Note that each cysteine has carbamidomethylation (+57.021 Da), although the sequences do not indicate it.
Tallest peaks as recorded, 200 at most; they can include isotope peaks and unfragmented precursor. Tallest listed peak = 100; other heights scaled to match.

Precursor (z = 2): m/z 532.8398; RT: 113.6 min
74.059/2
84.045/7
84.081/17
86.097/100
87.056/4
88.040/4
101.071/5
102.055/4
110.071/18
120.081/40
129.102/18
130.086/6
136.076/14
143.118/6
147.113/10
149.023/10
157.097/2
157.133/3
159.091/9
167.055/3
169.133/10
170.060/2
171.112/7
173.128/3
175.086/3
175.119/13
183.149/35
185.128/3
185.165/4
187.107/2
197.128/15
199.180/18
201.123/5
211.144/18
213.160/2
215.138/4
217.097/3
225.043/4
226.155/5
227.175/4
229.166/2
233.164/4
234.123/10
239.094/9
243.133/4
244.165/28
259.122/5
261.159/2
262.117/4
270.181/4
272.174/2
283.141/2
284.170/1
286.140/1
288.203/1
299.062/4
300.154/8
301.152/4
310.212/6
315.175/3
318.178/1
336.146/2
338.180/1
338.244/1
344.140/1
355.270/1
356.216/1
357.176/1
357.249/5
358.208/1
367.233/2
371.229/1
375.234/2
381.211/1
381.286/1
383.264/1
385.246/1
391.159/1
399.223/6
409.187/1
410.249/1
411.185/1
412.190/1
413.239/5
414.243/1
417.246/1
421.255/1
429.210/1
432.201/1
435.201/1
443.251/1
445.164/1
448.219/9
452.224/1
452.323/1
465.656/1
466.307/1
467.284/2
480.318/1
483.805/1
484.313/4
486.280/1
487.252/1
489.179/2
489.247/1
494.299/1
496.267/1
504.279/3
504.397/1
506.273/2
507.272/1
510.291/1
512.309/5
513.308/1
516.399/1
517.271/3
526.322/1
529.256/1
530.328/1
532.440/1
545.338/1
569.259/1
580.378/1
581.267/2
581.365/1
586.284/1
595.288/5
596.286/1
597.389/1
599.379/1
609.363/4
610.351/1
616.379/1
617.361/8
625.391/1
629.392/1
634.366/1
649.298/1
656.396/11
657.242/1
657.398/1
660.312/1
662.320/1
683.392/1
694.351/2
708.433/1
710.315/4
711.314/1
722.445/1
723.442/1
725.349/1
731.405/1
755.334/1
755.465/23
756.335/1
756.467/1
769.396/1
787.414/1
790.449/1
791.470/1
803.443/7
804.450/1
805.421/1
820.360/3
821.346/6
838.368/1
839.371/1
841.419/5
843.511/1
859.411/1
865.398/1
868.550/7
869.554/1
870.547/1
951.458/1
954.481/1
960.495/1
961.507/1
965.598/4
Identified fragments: 147.113 (y1) | 244.165 (y2) | 357.249 (y3) | 599.379 (y5) | 656.396 (y6) | 755.465 (y7) | 868.550 (y8) | 965.598 (y9) | 197.128 (b2) | 310.212 (b3) | 466.307 (b5) | 708.433 (b7) | 129.102 (y1-H2O) | 130.086 (y1-NH3) | 226.155 (y2-H2O) | 581.365 (y5-H2O) | 169.133 (a2) | 270.181 (internal IVG) | 300.154 (internal GLE) | 356.216 (internal LEL) | 367.233 (internal PIVG) | 383.264 (internal IVGL) | 399.223 (internal VGLE) | 413.239 (internal GLEL) | 480.318 (internal PIVGL) | 609.363 (internal PIVGLE) | 84.045 (E-H2O immonium) | 84.081 (K-NH3 immonium) | 86.097 (L/I immonium) | 102.055 (E immonium) | 414.243 (internal GLEL 13C) | 657.398 (y6 13C) | 756.467 (y7 13C) | 869.554 (y8 13C)
Proposed sequence: VPIVGLELPK - high, 99%
PTMs: none; Theoretical neutral mass: 1063.6641 Da; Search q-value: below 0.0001; Protein: Pol polyprotein (Q6IFU1); Organism: Schistosoma mansoni; Order not fixed by the main ion series: L6-E7

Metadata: The sample was sourced from Schistosoma mansoni. Sample details: material: male posterior third (back end); time: adult, 45 days after mouse infection; sex: male. Digest: trypsin.